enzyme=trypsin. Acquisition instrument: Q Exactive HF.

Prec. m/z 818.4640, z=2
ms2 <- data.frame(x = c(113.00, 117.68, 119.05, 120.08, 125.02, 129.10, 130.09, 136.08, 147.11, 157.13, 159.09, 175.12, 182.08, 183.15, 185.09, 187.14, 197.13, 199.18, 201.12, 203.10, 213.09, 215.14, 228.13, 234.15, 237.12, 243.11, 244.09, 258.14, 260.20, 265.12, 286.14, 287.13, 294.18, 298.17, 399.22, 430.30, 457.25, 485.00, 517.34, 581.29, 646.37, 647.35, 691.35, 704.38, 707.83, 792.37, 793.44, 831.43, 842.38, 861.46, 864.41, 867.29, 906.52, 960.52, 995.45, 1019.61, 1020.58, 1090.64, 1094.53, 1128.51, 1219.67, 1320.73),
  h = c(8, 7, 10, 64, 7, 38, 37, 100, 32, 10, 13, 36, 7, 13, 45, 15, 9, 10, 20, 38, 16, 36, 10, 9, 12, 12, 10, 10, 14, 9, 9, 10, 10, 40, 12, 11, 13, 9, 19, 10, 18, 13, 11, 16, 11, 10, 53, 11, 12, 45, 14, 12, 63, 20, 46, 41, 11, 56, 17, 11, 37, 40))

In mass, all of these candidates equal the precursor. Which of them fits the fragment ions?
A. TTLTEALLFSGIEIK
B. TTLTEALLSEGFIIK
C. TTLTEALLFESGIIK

C

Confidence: 0.99
Ion assignments:
ion	m/z
y1	147.11
y2	260.20
y4	430.30
y5	517.34
y6	646.37
y7	793.44
y8	906.52
y9	1019.61
y10	1090.64
y11	1219.67
y12	1320.73
b2	203.10
y1-H2O	129.10
y1-NH3	130.09
b2-H2O	185.09
b3-H2O	298.17
b4-H2O	399.22
int TL-CO	187.14
int TL-H2O	197.13
int TL	215.14
int SGI	258.14
F immonium	120.08